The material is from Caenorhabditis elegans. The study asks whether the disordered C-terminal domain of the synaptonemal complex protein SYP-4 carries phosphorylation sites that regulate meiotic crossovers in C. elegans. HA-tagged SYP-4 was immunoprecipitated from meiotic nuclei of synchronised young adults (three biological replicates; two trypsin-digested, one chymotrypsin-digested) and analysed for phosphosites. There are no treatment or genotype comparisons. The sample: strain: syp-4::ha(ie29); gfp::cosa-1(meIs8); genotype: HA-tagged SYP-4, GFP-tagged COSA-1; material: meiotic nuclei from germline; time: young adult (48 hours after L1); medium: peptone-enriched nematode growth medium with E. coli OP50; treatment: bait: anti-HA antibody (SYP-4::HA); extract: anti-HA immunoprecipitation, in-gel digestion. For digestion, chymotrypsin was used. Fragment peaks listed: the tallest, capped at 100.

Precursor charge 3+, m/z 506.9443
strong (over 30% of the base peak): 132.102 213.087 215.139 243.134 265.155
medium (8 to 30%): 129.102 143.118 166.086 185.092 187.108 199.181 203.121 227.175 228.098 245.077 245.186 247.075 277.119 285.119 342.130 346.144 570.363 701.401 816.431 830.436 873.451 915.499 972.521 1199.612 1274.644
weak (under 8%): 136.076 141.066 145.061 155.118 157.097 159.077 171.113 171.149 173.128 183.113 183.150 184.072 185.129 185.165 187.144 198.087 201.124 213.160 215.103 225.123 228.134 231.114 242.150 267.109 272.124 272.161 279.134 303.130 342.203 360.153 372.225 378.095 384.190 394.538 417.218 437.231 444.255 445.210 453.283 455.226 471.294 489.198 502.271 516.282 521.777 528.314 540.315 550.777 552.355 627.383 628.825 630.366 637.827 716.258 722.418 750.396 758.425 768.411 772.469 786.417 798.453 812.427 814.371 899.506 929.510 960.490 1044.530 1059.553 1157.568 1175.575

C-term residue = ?
Residue: leucine or isoleucine (L/I).

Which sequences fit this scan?
KDKVVMDVGSGTGIL (99%)

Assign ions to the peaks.
132.102  y1
227.175  y2-H2O
245.186  y2
272.124  int(DVG)
272.161  int(TGI)
303.130  int(GSGT)
342.203  b6-H2O^2+
346.144  int(VMD)
372.225  b3
445.210  int(VVMD)
453.283  b4-H2O
471.294  b4
552.355  b5-H2O
570.363  b5
628.825  b13-H2O^2+
637.827  b13^2+
701.401  b6
816.431  b7
915.499  b8
972.521  b9
1059.553  b10
1199.612  b12-H2O
1274.644  b13

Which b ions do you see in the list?
b3, b4, b5, b6, b7, b8, b9, b10 and b13.

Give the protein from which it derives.
Protein arginine N-methyltransferase 1 (prmt-1, Q9U2X0), residues 62 to 76.

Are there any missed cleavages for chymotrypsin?
Zero.